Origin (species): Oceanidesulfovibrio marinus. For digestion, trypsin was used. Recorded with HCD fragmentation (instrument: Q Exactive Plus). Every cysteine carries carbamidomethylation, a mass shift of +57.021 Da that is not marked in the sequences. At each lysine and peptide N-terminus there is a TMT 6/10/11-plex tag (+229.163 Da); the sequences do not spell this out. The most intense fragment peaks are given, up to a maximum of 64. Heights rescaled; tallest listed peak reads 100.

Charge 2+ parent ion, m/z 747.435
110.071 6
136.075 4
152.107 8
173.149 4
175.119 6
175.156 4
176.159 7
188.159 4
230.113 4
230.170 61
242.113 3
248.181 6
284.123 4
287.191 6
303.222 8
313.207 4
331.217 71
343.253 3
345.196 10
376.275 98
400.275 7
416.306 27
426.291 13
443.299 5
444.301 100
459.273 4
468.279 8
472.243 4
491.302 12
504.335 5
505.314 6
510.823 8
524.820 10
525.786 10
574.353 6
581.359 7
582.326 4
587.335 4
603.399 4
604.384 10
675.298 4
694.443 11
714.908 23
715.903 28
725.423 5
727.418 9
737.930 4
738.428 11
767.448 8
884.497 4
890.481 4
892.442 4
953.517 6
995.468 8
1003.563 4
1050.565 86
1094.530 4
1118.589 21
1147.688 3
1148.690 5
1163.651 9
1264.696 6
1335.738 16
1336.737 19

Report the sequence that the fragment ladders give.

The 2+ precursor ion, m/z 747.435, has neutral mass 1492.855 Da.

y series, C-terminal residue first, counted from water plus a proton (19.018):
y1 376.275: +357.257 = K(+229.16)
y2 491.302: +115.027 = D
y3 604.384: +113.082 = L/I
y4 767.448: +163.064 = Y
y? 953.517: +186.069 = perhaps W, or A + D, or E + G (order unknown)
y? 1050.565: +97.048 = P
y? 1163.651: +113.086 = L/I
Step from the last y ion to MH+: 330.21 = T with the terminal +229.16

b ladder from the N-terminus, baseline proton = 1.007:
b1 331.217: +330.210 = T with the terminal +229.16
b2 444.301: +113.084 = L/I
b? 727.418: +283.117 = perhaps P + W (order unknown)
b? 890.481: +163.063 = Y
b? 1003.563: +113.082 = L/I
b? 1118.589: +115.026 = D
Step from the final b ion to the whole peptide (MH+ - H2O): 357.26 = K(+229.16)

Combined: TLP(186.069 Da)YLDK. These steps give only the mass of each gap. I and L are not distinguished.

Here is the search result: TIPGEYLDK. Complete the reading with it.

The gap of 186.069 is GE, calculated 186.064.
Calculated mass 1492.854 Da; observed 1492.855 Da.

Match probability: 99%
Assigned peaks:
376.28,y1+
491.30,y2+
604.38,y3+
767.45,y4+
953.52,y6+
1050.57,y7+
525.79,y7++
1163.65,y8+
582.33,y8++
331.22,b1+
444.30,b2+
727.42,b5+
890.48,b6+
1003.56,b7+
1118.59,b8+
426.29,b2-H2O+
303.22,a1+
416.31,a2+
738.43,precursor-H2O++
284.12,internal PGE
675.30,internal PGEYLD
136.08,imm Y
230.17,cleaved tag